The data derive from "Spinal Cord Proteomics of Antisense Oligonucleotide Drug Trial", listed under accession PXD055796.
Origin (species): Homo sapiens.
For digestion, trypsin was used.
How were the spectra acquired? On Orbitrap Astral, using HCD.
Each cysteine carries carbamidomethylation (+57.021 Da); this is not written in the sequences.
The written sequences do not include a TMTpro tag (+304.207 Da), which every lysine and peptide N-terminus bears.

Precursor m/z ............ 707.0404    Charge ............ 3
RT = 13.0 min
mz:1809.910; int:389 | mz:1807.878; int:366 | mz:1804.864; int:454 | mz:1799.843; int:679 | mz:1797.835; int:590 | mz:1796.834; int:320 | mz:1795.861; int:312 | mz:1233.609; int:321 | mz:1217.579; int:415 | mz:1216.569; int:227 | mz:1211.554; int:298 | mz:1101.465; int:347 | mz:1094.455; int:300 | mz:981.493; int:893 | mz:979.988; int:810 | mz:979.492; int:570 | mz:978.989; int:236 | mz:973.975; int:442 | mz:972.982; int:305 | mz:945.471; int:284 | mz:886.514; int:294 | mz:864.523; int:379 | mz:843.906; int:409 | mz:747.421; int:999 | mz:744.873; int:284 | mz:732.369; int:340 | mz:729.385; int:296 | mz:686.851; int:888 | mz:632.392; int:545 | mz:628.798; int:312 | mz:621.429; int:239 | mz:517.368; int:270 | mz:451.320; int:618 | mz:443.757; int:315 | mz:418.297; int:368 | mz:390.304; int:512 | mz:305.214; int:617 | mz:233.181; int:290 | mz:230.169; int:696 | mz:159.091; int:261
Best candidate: no reliable match
Measured neutral mass: 2118.099 Da